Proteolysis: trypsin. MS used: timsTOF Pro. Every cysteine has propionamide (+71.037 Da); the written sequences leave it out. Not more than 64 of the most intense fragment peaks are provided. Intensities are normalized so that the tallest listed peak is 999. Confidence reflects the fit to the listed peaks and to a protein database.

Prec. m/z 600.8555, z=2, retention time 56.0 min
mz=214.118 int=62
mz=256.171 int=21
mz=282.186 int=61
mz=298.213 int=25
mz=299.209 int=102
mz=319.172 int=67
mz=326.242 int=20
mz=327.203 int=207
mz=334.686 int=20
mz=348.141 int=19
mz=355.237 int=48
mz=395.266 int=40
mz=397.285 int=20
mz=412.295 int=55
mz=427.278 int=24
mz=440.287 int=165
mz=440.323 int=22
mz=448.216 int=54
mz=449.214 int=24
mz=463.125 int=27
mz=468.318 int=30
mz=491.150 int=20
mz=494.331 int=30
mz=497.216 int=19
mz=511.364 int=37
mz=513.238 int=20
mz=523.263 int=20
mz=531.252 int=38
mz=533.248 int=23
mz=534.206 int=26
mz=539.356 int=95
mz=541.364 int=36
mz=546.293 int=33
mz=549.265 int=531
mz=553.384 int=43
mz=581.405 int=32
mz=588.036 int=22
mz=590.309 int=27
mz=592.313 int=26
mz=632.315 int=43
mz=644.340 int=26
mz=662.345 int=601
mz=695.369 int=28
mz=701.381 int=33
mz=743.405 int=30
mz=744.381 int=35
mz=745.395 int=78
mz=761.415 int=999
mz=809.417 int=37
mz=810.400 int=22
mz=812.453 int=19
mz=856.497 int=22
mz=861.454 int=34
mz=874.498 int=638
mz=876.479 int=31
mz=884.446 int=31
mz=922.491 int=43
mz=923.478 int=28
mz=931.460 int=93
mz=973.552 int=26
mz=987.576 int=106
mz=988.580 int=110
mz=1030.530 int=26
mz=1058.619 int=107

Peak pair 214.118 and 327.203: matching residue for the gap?
The gap is 113.085, which matches leucine or isoleucine (L/I), residue mass 113.084.

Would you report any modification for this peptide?
None to report.

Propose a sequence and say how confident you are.
AAALIVLTESGR
Est. probability: 99%

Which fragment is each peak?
{"319.172": "y3", "448.216": "y4", "549.265": "y5", "662.345": "y6", "761.415": "y7", "874.498": "y8", "987.576": "y9", "1058.619": "y10", "214.118": "b3", "327.203": "b4", "440.287": "b5", "539.356": "b6", "531.252": "y5-18", "644.340": "y6-18", "743.405": "y7-18", "744.381": "y7-17", "856.497": "y8-18", "299.209": "a4", "511.364": "a6", "298.213": "internal ALI", "326.242": "internal LIV", "988.580": "y9 M+1"}

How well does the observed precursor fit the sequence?
Theoretical m/z = 600.8510, thus error = +7.5 ppm.